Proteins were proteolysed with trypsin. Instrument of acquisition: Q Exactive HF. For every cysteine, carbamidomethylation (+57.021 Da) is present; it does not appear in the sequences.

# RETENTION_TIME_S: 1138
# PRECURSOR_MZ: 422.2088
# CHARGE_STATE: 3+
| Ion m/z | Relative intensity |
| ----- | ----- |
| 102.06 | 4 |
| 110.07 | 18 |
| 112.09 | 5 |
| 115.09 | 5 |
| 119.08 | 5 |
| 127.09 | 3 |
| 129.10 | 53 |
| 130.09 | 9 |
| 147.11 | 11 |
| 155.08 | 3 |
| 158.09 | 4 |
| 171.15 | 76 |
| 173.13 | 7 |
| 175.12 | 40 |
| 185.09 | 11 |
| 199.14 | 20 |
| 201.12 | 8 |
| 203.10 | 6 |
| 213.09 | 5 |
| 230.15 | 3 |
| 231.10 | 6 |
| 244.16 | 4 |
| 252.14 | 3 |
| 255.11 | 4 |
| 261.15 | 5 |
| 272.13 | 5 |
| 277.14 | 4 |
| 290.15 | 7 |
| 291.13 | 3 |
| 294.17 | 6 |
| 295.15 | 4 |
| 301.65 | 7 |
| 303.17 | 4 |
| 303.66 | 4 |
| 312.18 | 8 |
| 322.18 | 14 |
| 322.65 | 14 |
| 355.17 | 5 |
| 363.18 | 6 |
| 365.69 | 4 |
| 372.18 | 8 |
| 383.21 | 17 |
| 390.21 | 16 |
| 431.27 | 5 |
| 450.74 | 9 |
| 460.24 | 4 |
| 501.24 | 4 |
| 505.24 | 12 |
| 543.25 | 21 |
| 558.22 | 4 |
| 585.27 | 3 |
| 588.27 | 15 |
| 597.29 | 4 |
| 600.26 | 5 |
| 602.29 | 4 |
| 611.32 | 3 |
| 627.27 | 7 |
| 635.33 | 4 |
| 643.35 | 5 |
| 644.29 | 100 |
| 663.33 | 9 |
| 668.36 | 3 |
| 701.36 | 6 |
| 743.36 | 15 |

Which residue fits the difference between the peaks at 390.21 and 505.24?
The residue matching the gap of 115.03 is aspartate (D), residue mass 115.03.

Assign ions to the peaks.
y1 = 175.12; immonium H = 110.07; y4 = 390.21; b8-NH3 = 743.36; y5 = 505.24; b7 = 663.33; b8-NH3^2 = 372.18; y6^2 = 301.65; b2 = 294.17; immonium R-NH3 = 112.09; b2-NH3 = 277.14; y1-NH3 = 158.09; y6 = 602.29; y3 = 303.17; b4-H2O = 460.24; b6^2 = 303.66; b6-NH3^2 = 295.15; y6-NH3 = 585.27

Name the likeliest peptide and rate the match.
  HRPSAGGPDSAGR (confident)

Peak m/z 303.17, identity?
The m/z 303.17 peak is y3, meaning the last 3 residues (AGR), charge 1+.